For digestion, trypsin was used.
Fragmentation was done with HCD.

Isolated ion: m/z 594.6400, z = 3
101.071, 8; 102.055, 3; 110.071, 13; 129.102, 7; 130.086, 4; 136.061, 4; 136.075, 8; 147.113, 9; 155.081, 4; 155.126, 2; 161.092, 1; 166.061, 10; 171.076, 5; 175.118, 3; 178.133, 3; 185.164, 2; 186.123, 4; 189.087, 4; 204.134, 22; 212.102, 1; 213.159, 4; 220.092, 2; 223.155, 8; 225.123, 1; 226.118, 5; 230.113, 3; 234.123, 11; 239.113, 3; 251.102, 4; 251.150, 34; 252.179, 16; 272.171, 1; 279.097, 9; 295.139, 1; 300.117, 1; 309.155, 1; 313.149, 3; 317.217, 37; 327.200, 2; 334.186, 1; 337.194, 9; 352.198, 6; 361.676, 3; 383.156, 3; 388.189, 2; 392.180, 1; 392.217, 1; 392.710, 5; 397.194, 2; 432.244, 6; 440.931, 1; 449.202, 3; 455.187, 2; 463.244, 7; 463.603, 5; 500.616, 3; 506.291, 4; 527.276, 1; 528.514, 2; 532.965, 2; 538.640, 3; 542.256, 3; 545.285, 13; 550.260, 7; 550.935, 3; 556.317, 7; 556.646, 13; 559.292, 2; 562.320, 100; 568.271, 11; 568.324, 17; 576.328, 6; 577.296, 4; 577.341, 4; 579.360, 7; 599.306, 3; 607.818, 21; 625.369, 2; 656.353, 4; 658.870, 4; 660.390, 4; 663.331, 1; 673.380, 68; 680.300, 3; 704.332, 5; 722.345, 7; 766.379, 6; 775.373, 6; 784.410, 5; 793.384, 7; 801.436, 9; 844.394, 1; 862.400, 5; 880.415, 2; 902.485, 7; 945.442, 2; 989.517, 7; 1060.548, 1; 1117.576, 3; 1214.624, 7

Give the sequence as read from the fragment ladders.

The neutral mass of the precursor (m/z 594.6400, 3+) is 1780.898 Da.

Start at 19.018 (water plus a proton) and follow the y series from the C-terminus:
y1 147.113: +128.095 = K
y3 463.244: +316.131 = a gap that could be C(+57.02) + R
y4 576.328: +113.084 = L/I
y5 673.380: +97.052 = P
y6 801.436: +128.056 = Q
y7 902.485: +101.049 = T
y8 989.517: +87.032 = S
y9 1060.548: +71.031 = A
y10 1117.576: +57.028 = G
y11 1214.624: +97.048 = P
Spacing between the final y ion and MH+: 567.28 = unidentified residues

Take a proton (1.007) as the start and read the b series from the N-terminus:
b2 251.150: +250.143 = a gap that could be H + L/I
b3 352.198: +101.048 = T
b5 568.271: +216.073 = a gap that could be D + T, or E + S
b7 722.345: +154.074 = a gap that could be G + P
b8 793.384: +71.039 = A
b9 880.415: +87.031 = S

What the steps support is <250.143>T<216.073>PGASTQPL<316.131>K; they leave the rest open. Each L may be isoleucine.

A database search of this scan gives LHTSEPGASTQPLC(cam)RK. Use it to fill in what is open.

250.143 Da is LH, whose residues add up to 250.143.
216.073 Da is SE, whose residues add up to 216.075.
316.131 Da is C(cam)R, whose residues add up to 316.132.
The whole peptide comes to 1780.889 Da, against 1780.898 measured.

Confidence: fairly confident
Assignments:
immonium Q 101.071
immonium E 102.055
immonium H 110.071
y1-H2O 129.102
y1-NH3 130.086
y1 147.113
internal-PG 155.081
internal-TS-CO 161.092
internal-TS-H2O 171.076
internal-TS 189.087
internal-TQ-H2O 212.102
a2 223.155
internal-QP 226.118
internal-TQ 230.113
internal-HT 239.113
b2 251.150
internal-PGAS 313.149
b3-H2O 334.186
y5 2+ 337.194
b3 352.198
b7 2+ 361.676
b8-H2O 2+ 388.189
y6-NH3 2+ 392.710
b8 2+ 397.194
internal-HTSE 455.187
y3 463.244
internal-PLC(cam)R 527.276
internal-PGASTQ 542.256
b5-H2O 550.260
y10 2+ 559.292
b5 568.271
y4 576.328
y11-NH3 2+ 599.306
y11 2+ 607.818
y5-NH3 656.353
y12-H2O 2+ 663.331
y5 673.380
b7-H2O 704.332
b7 722.345
y14 2+ 766.379
b8-H2O 775.373
y6-NH3 784.410
b8 793.384
y6 801.436
b9-H2O 862.400
b9 880.415
y7 902.485
y8 989.517
y9 1060.548
y10 1117.576
y11 1214.624